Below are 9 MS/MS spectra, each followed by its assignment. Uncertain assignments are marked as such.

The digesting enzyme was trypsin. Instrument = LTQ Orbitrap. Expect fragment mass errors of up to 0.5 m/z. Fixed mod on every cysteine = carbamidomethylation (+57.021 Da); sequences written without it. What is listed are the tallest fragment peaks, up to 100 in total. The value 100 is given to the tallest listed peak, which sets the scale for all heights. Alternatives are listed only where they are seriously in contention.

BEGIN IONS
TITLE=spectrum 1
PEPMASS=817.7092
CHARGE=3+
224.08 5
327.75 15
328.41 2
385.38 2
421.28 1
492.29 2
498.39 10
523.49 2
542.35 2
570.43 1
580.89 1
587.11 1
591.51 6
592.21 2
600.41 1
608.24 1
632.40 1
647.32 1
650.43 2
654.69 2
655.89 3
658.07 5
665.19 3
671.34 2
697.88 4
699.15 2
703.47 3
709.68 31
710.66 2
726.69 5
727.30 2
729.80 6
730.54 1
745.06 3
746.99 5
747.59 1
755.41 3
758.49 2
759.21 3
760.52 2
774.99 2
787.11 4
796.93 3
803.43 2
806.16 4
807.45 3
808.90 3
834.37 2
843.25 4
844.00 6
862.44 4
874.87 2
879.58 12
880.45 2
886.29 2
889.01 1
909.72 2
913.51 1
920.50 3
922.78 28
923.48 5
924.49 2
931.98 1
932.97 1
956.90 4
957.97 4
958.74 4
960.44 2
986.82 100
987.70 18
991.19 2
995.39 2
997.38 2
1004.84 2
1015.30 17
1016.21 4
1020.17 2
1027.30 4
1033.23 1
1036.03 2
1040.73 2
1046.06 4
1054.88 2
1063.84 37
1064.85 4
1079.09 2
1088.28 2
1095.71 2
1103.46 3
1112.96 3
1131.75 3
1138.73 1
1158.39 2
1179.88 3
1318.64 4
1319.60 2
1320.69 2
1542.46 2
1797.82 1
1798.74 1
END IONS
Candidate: ASS(ph)PGGASALDEFGEEPDIRPLR (confidence 0.70) / AS(ph)SPGGASALDEFGEEPDIRPLR (confidence 0.25)
The doubt is over which residue is modified.
Peak labels for the leading candidate:
- 327.75: y5²⁺
- 591.51: y10²⁺
- 665.19: y11²⁺
- 709.68: y20³⁺
- 787.11: y13²⁺
- 922.78: y16²⁺
- 957.97: y17²⁺
- 986.82: y18²⁺
- 995.39: y8
- 1015.30: y19²⁺
- 1063.84: y20²⁺

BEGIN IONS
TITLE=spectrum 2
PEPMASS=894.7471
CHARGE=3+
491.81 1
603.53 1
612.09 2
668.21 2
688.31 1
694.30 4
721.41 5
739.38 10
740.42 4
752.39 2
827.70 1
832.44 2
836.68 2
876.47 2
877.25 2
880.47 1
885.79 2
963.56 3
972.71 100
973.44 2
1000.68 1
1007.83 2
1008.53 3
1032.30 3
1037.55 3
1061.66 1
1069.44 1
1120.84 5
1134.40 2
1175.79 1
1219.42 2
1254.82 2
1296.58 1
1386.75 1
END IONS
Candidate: VTIEGPAAPPS(ph)PVPEANEADDEAVAR (confidence 0.60)
Peak labels:
- 694.30: y13²⁺
- 721.41: b8-H2O
- 739.38: b8
- 740.42: b8 isotope
- 972.71: y18²⁺
- 1007.83: y19²⁺
- 1219.42: b24²⁺
- 1254.82: b25²⁺
- 1386.75: y13

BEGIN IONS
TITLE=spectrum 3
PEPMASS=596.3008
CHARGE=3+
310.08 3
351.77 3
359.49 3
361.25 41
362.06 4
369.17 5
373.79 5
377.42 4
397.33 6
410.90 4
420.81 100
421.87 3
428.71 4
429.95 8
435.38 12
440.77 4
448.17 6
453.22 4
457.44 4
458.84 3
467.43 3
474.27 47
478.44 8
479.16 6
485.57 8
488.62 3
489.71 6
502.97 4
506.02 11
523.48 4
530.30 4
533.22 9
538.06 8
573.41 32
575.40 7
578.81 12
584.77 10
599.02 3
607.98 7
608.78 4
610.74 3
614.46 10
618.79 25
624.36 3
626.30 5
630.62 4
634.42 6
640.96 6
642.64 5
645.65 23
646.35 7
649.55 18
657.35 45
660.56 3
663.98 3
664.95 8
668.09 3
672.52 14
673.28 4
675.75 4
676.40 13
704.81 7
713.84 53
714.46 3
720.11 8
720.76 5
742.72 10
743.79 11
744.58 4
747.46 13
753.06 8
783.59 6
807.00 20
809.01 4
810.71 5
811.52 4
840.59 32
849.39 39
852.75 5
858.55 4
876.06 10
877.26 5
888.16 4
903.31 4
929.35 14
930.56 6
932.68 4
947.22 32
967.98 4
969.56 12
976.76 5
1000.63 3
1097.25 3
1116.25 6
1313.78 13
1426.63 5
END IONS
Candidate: AAS(ph)PGSPVAEPAVVLWR (confidence 0.80) / AASPGS(ph)PVAEPAVVLWR (confidence 0.15)
The doubt is over which residue is modified.
Peak labels for the leading candidate:
- 310.08: b3
- 361.25: y2
- 362.06: y2 isotope
- 420.81: y7²⁺
- 453.22: b6-H3PO4
- 474.27: y3 or b10²⁺
- 485.57: y8²⁺
- 533.22: b6-H2O
- 573.41: y4
- 618.79: y11²⁺
- 657.35: b14²⁺
- 664.95: b15-H3PO4²⁺
- 672.52: y5
- 713.84: b15²⁺
- 743.79: y6
- 747.46: b8
- 807.00: b16²⁺
- 840.59: y7
- 849.39: b10-H3PO4 or y16-H2O²⁺
- 858.55: y16²⁺
- 929.35: b10-H2O
- 947.22: b10
- 969.56: y8
- 1313.78: b14
- 1426.63: b15

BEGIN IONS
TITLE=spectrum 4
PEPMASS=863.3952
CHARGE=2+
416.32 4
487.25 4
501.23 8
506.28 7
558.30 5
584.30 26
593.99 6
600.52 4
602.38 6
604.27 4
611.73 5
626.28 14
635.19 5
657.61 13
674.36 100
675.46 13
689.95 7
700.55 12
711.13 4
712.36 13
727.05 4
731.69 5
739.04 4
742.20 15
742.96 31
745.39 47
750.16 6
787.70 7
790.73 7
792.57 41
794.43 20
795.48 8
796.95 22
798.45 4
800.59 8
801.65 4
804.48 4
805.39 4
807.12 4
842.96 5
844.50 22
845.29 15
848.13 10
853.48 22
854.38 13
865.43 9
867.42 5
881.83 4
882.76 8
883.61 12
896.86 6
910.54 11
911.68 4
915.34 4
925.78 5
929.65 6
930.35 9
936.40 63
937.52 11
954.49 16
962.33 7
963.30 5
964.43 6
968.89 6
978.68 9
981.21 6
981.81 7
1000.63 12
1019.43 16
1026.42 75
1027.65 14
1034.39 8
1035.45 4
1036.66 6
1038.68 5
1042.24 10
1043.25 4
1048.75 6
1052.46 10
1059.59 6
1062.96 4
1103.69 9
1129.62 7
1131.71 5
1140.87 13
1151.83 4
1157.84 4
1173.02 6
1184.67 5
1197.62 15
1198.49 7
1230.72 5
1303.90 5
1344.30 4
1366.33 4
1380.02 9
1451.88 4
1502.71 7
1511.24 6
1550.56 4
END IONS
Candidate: T(ph)SLFGNPLAAPASEDR (confidence 0.50) / TS(ph)LFGNPLAAPASEDR (confidence 0.45)
The doubt is over which residue is modified.
Peak labels for the leading candidate:
- 501.23: a4
- 506.28: y4
- 558.30: a5
- 602.38: b6-H3PO4
- 674.36: y6
- 675.46: y6 isotope
- 700.55: b6
- 745.39: y7
- 798.45: y8-H2O
- 883.61: b9-H3PO4
- 910.54: b8
- 911.68: b8 isotope
- 929.65: y9
- 954.49: b10-H3PO4
- 964.43: b9-NH3
- 1026.42: y10
- 1052.46: b10
- 1197.62: y12
- 1198.49: y12 isotope

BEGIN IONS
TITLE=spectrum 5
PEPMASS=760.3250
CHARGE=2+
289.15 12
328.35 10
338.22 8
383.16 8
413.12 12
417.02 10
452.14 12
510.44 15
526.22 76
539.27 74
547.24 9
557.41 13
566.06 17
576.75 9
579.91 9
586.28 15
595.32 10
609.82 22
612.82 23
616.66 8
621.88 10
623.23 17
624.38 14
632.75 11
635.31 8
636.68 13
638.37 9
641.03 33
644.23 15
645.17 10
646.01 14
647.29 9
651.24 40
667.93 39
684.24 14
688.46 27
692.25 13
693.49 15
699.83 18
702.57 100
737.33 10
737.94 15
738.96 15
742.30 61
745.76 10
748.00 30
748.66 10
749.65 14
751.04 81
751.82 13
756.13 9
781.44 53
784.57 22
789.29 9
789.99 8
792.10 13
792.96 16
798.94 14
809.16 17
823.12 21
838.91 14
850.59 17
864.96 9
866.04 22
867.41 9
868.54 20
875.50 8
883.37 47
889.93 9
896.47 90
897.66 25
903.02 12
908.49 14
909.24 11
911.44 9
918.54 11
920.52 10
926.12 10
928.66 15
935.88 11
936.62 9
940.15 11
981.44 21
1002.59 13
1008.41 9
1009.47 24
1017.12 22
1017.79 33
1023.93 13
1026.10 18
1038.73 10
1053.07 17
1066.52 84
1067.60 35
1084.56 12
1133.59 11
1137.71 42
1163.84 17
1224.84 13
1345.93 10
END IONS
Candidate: S(ph)AGSAGIDIESYGGR (confidence 0.90) / SAGS(ph)AGIDIESYGGR (confidence 0.05)
The doubt is over which residue is modified.
Peak labels for the leading candidate:
- 289.15: y3
- 383.16: b4
- 413.12: b6-H3PO4
- 452.14: y4
- 526.22: b7-H3PO4
- 539.27: y5
- 612.82: y12²⁺
- 751.04: p-H2O²⁺
- 781.44: y7
- 883.37: b10-H3PO4
- 896.47: y8
- 897.66: y8 isotope
- 981.44: b10
- 1009.47: y9
- 1066.52: y10
- 1067.60: y10 isotope
- 1133.59: b12-H3PO4
- 1137.71: y11

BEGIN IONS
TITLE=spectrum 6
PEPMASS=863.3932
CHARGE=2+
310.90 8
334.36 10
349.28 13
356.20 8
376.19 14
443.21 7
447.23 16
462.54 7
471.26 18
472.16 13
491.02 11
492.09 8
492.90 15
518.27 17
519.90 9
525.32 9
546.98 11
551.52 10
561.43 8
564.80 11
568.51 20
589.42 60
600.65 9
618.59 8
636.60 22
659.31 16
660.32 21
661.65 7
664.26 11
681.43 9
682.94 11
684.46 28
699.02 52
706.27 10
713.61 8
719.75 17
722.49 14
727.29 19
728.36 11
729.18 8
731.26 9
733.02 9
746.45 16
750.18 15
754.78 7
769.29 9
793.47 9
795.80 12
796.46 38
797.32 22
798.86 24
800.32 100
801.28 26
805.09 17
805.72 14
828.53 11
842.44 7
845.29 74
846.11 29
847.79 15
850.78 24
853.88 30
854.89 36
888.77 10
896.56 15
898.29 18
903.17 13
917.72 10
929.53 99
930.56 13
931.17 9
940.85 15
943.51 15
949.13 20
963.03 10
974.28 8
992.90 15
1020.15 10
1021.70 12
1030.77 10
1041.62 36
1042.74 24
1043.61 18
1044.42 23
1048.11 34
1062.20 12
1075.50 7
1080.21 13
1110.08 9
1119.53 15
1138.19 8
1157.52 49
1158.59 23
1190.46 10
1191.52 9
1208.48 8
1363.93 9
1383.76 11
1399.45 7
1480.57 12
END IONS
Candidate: S(ph)SGGSIDLTPAAAAASNR (confidence 0.55) / SS(ph)GGSIDLTPAAAAASNR (confidence 0.25) / SSGGS(ph)IDLTPAAAAASNR (confidence 0.20)
The doubt is over which residue is modified.
Peak labels for the leading candidate:
- 376.19: y3
- 447.23: y4
- 471.26: b6-H3PO4
- 518.27: y5
- 589.42: y6
- 660.32: y7
- 684.46: b7
- 731.26: y8
- 769.29: a8
- 800.32: b9-H3PO4
- 801.28: b9-H3PO4 isotope
- 828.53: y9
- 898.29: b9
- 929.53: y10
- 930.56: y10 isotope
- 1119.53: b12-H2O
- 1157.52: y12
- 1158.59: y12 isotope
- 1190.46: b13-H2O
- 1191.52: b13-H2O isotope
- 1208.48: b13

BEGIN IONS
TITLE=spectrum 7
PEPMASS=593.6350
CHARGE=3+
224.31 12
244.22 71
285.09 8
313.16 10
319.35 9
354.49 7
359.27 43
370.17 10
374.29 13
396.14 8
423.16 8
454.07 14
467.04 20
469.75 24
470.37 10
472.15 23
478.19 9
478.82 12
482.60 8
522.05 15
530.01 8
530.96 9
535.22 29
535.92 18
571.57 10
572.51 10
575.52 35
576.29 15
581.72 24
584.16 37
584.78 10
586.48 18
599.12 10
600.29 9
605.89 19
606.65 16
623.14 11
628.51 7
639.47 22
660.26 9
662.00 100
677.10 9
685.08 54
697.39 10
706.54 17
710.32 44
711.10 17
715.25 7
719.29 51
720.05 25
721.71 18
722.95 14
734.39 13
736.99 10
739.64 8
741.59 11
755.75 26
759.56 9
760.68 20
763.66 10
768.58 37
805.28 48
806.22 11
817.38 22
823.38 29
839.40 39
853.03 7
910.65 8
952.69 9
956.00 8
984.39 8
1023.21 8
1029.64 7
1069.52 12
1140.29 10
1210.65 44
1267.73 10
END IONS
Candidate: AVAAAEAITSALAS(ph)LDPK (confidence 0.99)
Peak labels:
- 244.22: y2
- 313.16: b4
- 359.27: y3
- 472.15: y4
- 478.82: b11²⁺
- 535.22: b12²⁺
- 584.16: b7
- 639.47: y5
- 662.00: b15-H3PO4²⁺
- 685.08: y14-H3PO4²⁺
- 697.39: b8
- 710.32: y6
- 719.29: b16-H3PO4²⁺
- 759.56: b16-H2O²⁺
- 768.58: b16²⁺
- 805.28: y16²⁺
- 823.38: y7
- 984.39: y10-H3PO4
- 1069.52: b12

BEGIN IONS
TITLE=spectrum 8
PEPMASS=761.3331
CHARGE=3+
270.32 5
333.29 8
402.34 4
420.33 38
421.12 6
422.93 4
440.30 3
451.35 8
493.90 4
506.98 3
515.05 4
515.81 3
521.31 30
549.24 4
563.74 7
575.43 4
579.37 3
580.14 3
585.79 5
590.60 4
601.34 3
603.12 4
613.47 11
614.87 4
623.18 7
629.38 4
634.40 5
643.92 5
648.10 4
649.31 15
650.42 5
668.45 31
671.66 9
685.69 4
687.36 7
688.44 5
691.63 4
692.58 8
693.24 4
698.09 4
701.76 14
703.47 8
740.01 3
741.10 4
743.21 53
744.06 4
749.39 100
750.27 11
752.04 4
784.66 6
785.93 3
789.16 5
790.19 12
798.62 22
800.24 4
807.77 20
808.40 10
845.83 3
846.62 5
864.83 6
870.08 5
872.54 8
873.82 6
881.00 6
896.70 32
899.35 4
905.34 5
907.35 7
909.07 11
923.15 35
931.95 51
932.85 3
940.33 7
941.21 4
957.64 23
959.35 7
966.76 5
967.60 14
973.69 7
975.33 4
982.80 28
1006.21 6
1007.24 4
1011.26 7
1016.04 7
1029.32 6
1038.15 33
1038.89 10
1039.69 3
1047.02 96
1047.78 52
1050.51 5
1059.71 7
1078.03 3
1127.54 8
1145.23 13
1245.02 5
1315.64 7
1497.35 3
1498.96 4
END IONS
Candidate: (ac)-M(ox)ETATS(ph)EAGEVASLVFTSWK (confidence 0.45) / (ac)-M(ox)ET(ph)ATSEAGEVASLVFTSWK (confidence 0.35) / (ac)-M(ox)ETAT(ph)SEAGEVASLVFTSWK (confidence 0.15)
The doubt is over which residue is modified.
Peak labels for the leading candidate:
- 333.29: y2
- 420.33: y3
- 521.31: y4
- 649.31: b12-H2O²⁺
- 668.45: y5
- 698.09: y13²⁺
- 701.76: b13²⁺
- 749.39: b14-H2O²⁺ or y6-H2O
- 790.19: b7-H3PO4
- 807.77: b15²⁺
- 872.54: b16-H2O²⁺
- 896.70: y16²⁺
- 923.15: b17-H2O²⁺ or y17-H2O²⁺
- 931.95: b17²⁺ or y17²⁺
- 959.35: b8
- 967.60: y8
- 982.80: y18²⁺
- 1038.15: y19-H2O²⁺
- 1038.89: y9 or y19-NH3²⁺
- 1047.02: y19²⁺
- 1145.23: b10
- 1315.64: b12

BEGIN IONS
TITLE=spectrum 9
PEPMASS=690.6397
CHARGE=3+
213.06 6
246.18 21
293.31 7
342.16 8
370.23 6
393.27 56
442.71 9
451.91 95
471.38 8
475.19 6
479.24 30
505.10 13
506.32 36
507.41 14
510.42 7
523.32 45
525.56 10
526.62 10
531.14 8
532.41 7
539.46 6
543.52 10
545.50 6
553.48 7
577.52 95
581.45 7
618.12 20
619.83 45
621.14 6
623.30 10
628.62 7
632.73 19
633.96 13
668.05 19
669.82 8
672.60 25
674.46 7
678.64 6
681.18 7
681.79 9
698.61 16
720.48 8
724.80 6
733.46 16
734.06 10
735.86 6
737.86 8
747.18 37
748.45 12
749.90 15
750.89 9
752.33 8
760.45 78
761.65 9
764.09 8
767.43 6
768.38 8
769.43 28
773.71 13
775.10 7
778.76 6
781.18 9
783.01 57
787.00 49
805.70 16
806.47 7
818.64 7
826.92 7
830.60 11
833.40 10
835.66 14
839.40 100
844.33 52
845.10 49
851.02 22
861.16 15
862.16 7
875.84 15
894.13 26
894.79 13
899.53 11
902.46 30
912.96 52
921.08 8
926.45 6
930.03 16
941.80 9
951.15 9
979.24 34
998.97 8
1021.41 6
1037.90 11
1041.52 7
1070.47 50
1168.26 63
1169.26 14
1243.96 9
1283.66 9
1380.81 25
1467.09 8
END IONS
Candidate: AAAGVS(ph)EEEDEPDIALFAR (confidence 0.99)
Peak labels:
- 246.18: y2
- 370.23: b5
- 393.27: y3
- 451.91: y8²⁺
- 471.38: b10-H3PO4²⁺
- 506.32: y4
- 507.41: y4 isotope
- 577.52: y5
- 681.79: b13-H2O²⁺
- 698.61: b14-H3PO4²⁺
- 734.06: b15-H3PO4²⁺
- 747.18: b14²⁺
- 783.01: b15²⁺
- 805.70: y7
- 830.60: b16-H2O²⁺
- 839.40: b16²⁺
- 851.02: y14²⁺
- 899.53: b18-H3PO4²⁺
- 902.46: y8
- 912.96: b17²⁺
- 951.15: y18-H3PO4²⁺
- 1021.41: b10-H2O
- 1070.47: b11-H3PO4
- 1168.26: b11
- 1169.26: b11 isotope